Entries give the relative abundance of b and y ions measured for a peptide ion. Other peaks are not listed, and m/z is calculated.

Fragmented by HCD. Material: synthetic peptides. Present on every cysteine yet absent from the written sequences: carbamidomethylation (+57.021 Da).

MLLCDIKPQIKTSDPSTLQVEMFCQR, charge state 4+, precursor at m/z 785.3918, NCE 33
870.360	100 (y6)
741.317	64 (y5)
969.428	62 (y7)
245.132	57 (b2)
610.277	55 (y4)
175.119	32 (y1)
463.208	31 (y3)
1097.487	24 (y8)
633.273	23 (b5)
358.216	17 (b3)
303.178	14 (y2)
746.358	14 (b6)
822.428	13 (b14^2+)
964.995	12 (b17^2+)
1212.648	10 (b10)
1085.566	10 (b19^2+)
914.471	6 (b16^2+)
874.440	6 (y22^3+)
874.453	6 (b7)
1021.537	6 (b18^2+)
518.247	5 (b4)
1084.527	4 (y18^2+)
1643.849	4 (b14)
305.642	3 (y4^2+)
1210.571	3 (y9)

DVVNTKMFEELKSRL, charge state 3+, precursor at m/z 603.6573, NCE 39
215.103	100 (b2)
132.102	88 (y1)
1152.608	83 (y9)
1021.568	72 (y8)
503.330	66 (y4)
616.414	52 (y5)
874.499	51 (y7)
375.235	50 (y3)
745.457	44 (y6)
640.855	37 (y10^2+)
691.379	22 (y11^2+)
748.401	18 (y12^2+)
576.808	18 (y9^2+)
288.203	13 (y2)
511.287	12 (y8^2+)
797.935	11 (y13^2+)
252.169	9 (y4^2+)
788.397	9 (b7)
1280.703	9 (y10)
314.171	8 (b3)
308.711	8 (y5^2+)

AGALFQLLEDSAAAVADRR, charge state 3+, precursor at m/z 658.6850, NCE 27
831.434	100 (y15^2+)
757.900	60 (y14^2+)
693.870	46 (y13^2+)
637.328	36 (y12^2+)
200.103	22 (b3)
580.786	15 (y11^2+)
887.976	13 (y16^2+)
313.187	11 (b4)
460.255	7 (b5)
331.220	5 (y2)
458.752	4 (y9^2+)
701.398	4 (b7)
516.265	4 (y10^2+)
588.314	4 (b6)
129.066	4 (b2)
415.236	3 (y8^2+)
923.495	3 (y17^2+)
166.114	2 (y2^2+)
952.005	2 (y18^2+)
916.496	1 (y9)
175.119	1 (y1)
344.198	1 (y6^2+)
1145.584	1 (b11)

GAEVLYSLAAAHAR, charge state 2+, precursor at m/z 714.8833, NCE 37
959.506	100 (y9)
258.108	80 (b3)
796.442	76 (y8)
1072.590	53 (y10)
129.066	41 (b2)
596.326	38 (y6)
357.177	30 (b4)
709.410	25 (y7)
525.289	24 (y5)
175.119	15 (y1)
454.252	13 (y4)
383.215	9 (y3)
1171.658	8 (y11)
246.156	6 (y2)
470.261	5 (b5)
480.257	2 (y9^2+)
686.373	2 (y13^2+)
1300.701	1 (y12)
398.725	1 (y8^2+)
355.209	1 (y7^2+)
633.324	1 (b6)